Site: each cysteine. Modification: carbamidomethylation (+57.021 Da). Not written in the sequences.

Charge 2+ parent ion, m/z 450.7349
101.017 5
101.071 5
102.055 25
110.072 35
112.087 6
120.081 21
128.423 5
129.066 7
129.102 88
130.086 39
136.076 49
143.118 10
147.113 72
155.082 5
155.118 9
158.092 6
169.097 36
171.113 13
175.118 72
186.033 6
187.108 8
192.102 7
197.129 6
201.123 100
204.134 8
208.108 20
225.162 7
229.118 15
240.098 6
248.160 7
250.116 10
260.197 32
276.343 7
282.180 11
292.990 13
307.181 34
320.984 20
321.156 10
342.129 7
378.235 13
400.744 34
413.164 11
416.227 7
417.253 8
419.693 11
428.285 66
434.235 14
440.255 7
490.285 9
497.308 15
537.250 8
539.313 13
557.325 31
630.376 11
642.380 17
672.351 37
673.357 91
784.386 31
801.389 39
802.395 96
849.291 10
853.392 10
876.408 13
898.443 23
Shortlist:
#1 VEDEPAIK (confident, 99%)
PTMs: none
Elemental formula: C39H65N9O15
Monoisotopic mass: 899.4600 Da
Backbone bonds with an ion: 6 of 7
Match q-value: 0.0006
Protein match: Dynein-1, subspecies f (Dhc98D, Q9VAV5)
Taxon: Drosophila melanogaster
Precursor neutral mass: 899.455 Da
Order taken from the database: P5-A6
Assignments:
ion	m/z
Imm-E	102.055
y1-H2O	129.102
y1-NH3	130.086
y1	147.113
a2	201.123
b2	229.118
y2	260.197
PAI internal	282.180
DEP internal	342.129
DEPA internal	413.164
y4	428.285
y5-H2O	539.313
y5	557.325
y6	672.351
y7	801.389

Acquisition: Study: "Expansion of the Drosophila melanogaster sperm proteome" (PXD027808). The sample originates from Drosophila melanogaster. The sample: strain: w1118; material: sperm from seminal vesicles; time: 7 days old; medium: cornmeal medium. Enzyme: trypsin. Mass spectrometer used: Q Exactive.